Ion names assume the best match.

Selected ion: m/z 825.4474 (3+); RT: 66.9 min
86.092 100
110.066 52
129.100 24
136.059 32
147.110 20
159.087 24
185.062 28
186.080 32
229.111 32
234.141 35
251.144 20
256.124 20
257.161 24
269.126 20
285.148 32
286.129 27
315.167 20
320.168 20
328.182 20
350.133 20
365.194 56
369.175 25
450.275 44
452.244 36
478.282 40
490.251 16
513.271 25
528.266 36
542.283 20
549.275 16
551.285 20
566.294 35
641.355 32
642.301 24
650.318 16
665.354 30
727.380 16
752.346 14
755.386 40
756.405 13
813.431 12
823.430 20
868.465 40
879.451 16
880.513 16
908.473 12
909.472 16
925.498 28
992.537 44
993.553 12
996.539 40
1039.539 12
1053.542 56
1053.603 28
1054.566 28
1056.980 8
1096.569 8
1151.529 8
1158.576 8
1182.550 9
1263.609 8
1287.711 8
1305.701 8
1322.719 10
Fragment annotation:
147.110,y1
234.141,y2
452.244,y4
566.294,y5
665.354,y6
879.451,y8
992.537,y9
1322.719,y13
365.194,b4
478.282,b5
641.355,b6
755.386,b7
868.465,b8
925.498,b9
996.539,b10
1053.542,b11
129.100,y1-H2O
549.275,y5-NH3
1305.701,y13-NH3
908.473,b9-NH3
490.251,b10-NH3 2+
450.275,a5
727.380,a7
328.182,int VLD
993.553,y9 isotope
ID: AGVHIYNLGAGVGSSVLDVVNAFSK
Confidence in the match: 99%
Calculated mass: 2473.2965 Da
Bond coverage: 16 of 24
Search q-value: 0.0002
Precursor neutral mass: 2473.320 Da
Residues the ladder does not order: A1-H4, G13-V16, D18-V19, A22-F23

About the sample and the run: The proteins had been digested by trypsin.